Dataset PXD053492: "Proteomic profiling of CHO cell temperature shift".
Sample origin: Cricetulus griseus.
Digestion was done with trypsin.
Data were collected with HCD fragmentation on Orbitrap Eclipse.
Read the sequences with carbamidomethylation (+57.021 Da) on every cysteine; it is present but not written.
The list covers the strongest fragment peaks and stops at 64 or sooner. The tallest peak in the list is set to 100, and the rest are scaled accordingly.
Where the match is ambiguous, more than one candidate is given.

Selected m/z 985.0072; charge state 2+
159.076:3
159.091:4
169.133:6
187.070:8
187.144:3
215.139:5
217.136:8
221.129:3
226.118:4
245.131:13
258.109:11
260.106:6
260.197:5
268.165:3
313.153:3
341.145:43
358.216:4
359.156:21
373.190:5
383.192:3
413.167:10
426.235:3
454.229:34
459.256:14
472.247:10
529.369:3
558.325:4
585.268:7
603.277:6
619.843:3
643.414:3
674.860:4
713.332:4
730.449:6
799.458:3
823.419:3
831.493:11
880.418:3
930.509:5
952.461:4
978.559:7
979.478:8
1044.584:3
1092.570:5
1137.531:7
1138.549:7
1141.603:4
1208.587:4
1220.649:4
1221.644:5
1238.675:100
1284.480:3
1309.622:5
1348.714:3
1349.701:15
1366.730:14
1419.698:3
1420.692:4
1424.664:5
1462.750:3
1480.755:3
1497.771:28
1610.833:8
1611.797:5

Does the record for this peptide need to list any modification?
No, none.

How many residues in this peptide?
It contains 18 residues.

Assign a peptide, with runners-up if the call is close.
{"DAATIMQPYFTSNGLVIK": 0.99}

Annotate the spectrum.
a2 (159.08), b2 (187.07), int TI-CO (187.14), int TI (215.14), int IM-CO (217.14), int QP (226.12), int IM (245.13), b3 (258.11), int MQ (260.11), y2 (260.20), b4-H2O (341.15), b4 (359.16), int IMQ (373.19), b5-H2O (454.23), b5 (472.25), y5 (529.37), b6-H2O (585.27), b6 (603.28), y11++ (619.84), y6 (643.41), y12-H2O++ (674.86), b7-H2O (713.33), y7 (730.45), y8 (831.49), y9 (978.56), y10 (1141.60), y11-H2O (1220.65), y11-NH3 (1221.64), y11 (1238.68), y12-H2O (1348.71), y12-NH3 (1349.70), y12 (1366.73), y13-NH3 (1480.76), y13 (1497.77), y14 (1610.83)

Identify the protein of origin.
Cytoplasmic dynein 1 heavy chain 1 (Dync1h1, A0A8C2QIZ6), residues 2422 to 2439 (not unique: other genes encoding it, 1).